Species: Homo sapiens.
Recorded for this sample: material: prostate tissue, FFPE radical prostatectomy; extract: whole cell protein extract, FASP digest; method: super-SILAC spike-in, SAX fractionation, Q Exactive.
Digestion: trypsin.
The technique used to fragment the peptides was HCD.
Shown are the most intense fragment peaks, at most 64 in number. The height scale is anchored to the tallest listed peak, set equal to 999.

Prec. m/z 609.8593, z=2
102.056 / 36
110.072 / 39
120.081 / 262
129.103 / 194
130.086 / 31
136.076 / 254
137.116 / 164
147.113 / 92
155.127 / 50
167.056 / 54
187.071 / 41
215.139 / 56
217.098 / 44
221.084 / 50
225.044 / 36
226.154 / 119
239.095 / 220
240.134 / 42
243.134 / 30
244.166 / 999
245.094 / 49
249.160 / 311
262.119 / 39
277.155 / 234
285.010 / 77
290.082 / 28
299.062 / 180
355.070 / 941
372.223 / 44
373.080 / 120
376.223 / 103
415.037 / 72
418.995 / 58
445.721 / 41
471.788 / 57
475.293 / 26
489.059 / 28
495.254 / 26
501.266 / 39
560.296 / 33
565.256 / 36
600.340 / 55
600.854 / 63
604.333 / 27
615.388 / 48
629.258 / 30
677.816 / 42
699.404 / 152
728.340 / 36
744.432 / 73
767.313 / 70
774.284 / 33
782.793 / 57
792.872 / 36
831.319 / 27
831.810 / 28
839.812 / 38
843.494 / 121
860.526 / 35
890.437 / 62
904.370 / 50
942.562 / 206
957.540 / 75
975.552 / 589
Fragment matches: 147.113 y1 +K, 244.166 y2 +P, 615.388 y5 +KKD, 744.432 y6 +E, 843.494 y7 +V, 942.562 y8 +V, 471.788 y8(2+), 277.155 b2 +YI, 376.223 b3 +V, 475.293 b4 +V, 604.333 b5 +E, 860.526 b7 +KK, 975.552 b8 +D, 129.103 y1-18, 130.086 y1-17, 226.154 y2-18, 957.540 b8-18, 249.160 a2, 600.854 parent-18(2+), 372.223 KKD internal, 501.266 EKKD internal, 102.056 E immonium, 136.076 Y immonium
Putative peptide: YIVVEKKDPK (0.99)
Modified residues: none | Elemental formula: C57H95N13O16 | Bond coverage: 7 of 9 | Protein match: Beta-microseminoprotein (MSMB, P08118)